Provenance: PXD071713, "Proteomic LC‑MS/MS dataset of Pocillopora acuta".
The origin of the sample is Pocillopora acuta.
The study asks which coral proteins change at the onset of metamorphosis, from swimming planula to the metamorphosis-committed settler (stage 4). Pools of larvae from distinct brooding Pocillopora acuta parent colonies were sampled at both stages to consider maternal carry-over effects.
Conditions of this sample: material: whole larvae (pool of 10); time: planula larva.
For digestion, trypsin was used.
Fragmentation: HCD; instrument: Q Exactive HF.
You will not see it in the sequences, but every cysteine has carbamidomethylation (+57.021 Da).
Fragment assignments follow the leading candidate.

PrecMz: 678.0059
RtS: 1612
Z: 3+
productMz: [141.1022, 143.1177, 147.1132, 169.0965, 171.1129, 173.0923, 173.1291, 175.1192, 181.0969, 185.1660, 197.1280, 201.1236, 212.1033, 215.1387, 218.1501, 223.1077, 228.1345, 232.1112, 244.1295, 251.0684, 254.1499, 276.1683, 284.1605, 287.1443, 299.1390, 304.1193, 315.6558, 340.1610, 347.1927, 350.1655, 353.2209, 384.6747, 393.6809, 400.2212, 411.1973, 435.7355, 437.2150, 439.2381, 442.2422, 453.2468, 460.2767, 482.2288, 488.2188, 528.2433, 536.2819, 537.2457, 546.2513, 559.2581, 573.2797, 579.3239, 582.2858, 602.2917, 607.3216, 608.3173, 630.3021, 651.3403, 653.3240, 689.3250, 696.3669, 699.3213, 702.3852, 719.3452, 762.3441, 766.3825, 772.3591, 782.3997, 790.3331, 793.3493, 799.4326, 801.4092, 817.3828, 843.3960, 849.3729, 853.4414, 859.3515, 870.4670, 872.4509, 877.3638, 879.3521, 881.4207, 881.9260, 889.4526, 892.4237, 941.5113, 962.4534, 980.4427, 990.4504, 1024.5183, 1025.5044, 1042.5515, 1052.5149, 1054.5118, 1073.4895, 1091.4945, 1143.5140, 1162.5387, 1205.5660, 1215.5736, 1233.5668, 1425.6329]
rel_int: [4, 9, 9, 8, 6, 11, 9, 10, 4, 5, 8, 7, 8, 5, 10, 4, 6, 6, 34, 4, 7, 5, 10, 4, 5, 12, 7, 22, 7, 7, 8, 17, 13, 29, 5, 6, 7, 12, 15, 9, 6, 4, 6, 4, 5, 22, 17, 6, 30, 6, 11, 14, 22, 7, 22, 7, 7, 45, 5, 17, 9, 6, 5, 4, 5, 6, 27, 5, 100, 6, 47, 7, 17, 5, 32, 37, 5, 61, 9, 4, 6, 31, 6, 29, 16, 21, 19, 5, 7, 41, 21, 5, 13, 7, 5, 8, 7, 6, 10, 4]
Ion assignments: internal AP-CO (141.10) | y1 (147.11) | internal AP (169.10) | internal TA (173.09) | internal IT-H2O (197.13) | y2-NH3 (201.12) | internal PN (212.10) | internal IT (215.14) | y2 (218.15) | internal TAA (244.13) | b5^2+ (287.14) | b6^2+ (315.66) | internal PNQ (340.16) | y3 (347.19) | y7^2+ (400.22) | internal APNQ (411.20) | y8^2+ (435.74) | b4 (442.24) | internal PNQI (453.25) | y4 (460.28) | b10-H2O^2+ (537.25) | b10^2+ (546.25) | b5 (573.28) | internal PNQIE (582.29) | b6 (630.30) | internal PNQIEA (653.32) | y6 (702.39) | a7 (762.34) | y7-NH3 (782.40) | b7 (790.33) | y7 (799.43) | a8 (849.37) | y8-NH3 (853.44) | b8-H2O (859.35) | y8 (870.47) | b8 (877.36) | y9 (941.51) | a9 (962.45) | b9 (990.45) | y10 (1042.55) | b10-H2O (1073.49) | b10 (1091.49) | b11 (1162.54) | b12-H2O (1215.57) | b12 (1233.57)
Best match: RGDLMGCSITAAPNQIEAK - 99%
Modified residues: only the fixed ones
Chemical formula: C83H142N26O29S2
Calculated mass: 2030.9877 Da
Share of listed intensity explained: 59%
Cleavages seen: 14 of 18
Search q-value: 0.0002
Precursor neutral mass: 2030.996 Da
Order not shown by the fragments: R1-L4, N14-Q15